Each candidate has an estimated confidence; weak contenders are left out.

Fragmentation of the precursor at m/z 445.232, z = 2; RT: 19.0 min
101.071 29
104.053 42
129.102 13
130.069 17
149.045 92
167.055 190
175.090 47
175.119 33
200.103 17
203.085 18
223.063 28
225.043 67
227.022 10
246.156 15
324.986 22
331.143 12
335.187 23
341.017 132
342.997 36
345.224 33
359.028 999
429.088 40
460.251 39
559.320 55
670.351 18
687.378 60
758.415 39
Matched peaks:
imm Q	101.071
imm M	104.053
a2	175.090
y1	175.119
b2	203.085
y2	246.156
b3	331.143
y6-H2O^2+	335.187
y3	345.224
y4	460.251
y5	559.320
y6-NH3	670.351
y6	687.378
y7	758.415
Best candidate: MAQVDVAR (confidence 0.99)
PTMs: none; Molecular formula: C36H64N12O12S; Calculated mass: 888.4487 Da; Matched intensity: 22%; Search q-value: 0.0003; Protein match: Probable succinate dehydrogenase [iron-sulfur subunit] (Succinic dehydrogenase) (Rv0247c, O53669); Location: 130-137; Protein's organism: Mycobacterium tuberculosis; Precursor neutral mass: 888.449 Da

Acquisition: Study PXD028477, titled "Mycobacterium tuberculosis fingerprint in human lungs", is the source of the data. Species listed for the study: Homo sapiens and Mycobacterium tuberculosis H37Rv. Sample conditions: material: exhaled breath condensate; extract: total protein, trypsin digest. The enzyme used for digestion was trypsin. Recorded on Q Exactive HF-X.